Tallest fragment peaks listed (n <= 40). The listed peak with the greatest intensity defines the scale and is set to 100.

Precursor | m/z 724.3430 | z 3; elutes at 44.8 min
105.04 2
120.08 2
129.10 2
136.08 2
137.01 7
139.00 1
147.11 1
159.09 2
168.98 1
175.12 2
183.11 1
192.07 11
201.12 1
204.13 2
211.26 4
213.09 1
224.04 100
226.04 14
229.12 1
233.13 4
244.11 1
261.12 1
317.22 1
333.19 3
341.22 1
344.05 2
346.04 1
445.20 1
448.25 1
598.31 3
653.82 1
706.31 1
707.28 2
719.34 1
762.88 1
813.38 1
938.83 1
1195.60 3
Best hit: IDPYGWDEPGVEHEVMLGK (prob. 0.90)
Molecular formula: C98H143N23O31S
Theoretical neutral mass: 2170.0041 Da
Explained intensity: 12%
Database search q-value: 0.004
Neutral mass: 2170.007 Da
Order taken from the database: I1-D2, P3-G5, W6-E8, P9-V15
Annotated peaks: y11 2+ 598.31 | y11 1195.60 | Imm-Y 136.08 | Imm-W 159.09 | y1-H2O 129.10 | y2 204.13 | y14 2+ 813.38 | y3 317.22 | y1 147.11 | b2 229.12 | y12-H2O 2+ 653.82 | y4 448.25 | a2 201.12

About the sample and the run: The protease here was trypsin. The instrument used was Q Exactive HF.